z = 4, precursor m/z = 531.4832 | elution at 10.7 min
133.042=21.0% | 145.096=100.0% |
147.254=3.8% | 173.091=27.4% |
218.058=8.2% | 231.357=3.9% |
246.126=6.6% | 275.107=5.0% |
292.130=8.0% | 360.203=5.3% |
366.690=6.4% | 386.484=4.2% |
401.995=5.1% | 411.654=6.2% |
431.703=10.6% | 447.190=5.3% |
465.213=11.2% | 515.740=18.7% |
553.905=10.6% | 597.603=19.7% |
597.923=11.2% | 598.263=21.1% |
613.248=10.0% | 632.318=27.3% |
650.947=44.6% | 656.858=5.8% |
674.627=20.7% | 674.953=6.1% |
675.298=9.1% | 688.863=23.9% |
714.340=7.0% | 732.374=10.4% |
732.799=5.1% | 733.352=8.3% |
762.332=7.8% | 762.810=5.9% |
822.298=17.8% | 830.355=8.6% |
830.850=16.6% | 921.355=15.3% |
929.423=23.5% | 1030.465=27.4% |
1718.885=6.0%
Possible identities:
* TAC(cam)SRSC(cam)GGGVTSQERHC(cam)L, 90%
Formula: C80H135N31O31S3; Monoisotopic mass: 2121.9102 Da; Bond coverage: 7 of 18; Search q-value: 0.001; Protein match: ADAMTS-like protein 2 (Adamtsl2, Q7TSK7); Precursor neutral mass: 2121.904 Da
Interpreted peaks:
ion	m/z
Imm-C(cam)	133.042
a2	145.096
b2	173.091
internal C(cam)G	218.058
y2	292.130
y7 2+	465.213
y8 2+	515.740
y16 3+	597.603
y17 3+	650.947
y18 3+	674.627
y5	714.340
y7	929.423
y8	1030.465

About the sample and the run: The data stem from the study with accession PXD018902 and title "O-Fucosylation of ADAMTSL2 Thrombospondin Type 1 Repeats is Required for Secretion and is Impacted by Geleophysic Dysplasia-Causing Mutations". The sample originates from Mus musculus. Recorded for this sample: strain: HEK293T (expression host); material: purified recombinant ADAMTSL2-Myc-6xHis protein. The proteins underwent chymotrypsin digestion. Measured on Q Exactive (HCD).